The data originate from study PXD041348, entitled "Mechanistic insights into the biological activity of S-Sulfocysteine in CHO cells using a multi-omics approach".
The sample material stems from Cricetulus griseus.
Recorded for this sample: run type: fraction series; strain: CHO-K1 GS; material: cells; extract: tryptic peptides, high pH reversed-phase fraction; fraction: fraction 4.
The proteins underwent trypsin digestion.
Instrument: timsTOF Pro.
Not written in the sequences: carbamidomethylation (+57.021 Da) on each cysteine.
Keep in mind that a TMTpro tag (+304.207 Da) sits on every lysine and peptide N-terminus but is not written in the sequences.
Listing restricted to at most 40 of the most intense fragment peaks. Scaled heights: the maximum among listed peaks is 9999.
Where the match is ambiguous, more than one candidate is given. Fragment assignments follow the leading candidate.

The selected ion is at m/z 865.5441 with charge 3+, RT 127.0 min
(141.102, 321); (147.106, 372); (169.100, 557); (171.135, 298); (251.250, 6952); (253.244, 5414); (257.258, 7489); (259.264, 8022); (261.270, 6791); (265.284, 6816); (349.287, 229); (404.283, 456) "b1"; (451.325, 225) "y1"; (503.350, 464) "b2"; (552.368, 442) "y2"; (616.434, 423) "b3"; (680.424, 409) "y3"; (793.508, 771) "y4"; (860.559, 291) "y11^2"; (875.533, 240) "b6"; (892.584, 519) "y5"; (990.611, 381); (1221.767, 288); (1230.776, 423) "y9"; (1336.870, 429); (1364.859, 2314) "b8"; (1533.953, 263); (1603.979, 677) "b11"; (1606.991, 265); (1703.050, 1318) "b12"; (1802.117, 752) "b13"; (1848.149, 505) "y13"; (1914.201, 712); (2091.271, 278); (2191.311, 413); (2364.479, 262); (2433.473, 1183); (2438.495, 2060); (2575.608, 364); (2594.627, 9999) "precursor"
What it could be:
1. VVIMGAGKPAAVVLQTK (prob. 0.99)
Elemental formula: C100[13C]21H211N23[15N]6O29S
Mass error: -2.7 ppm
Matched intensity: 29%
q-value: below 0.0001
Residues whose order the peaks leave open: G5-A6, G7-K8, P9-A11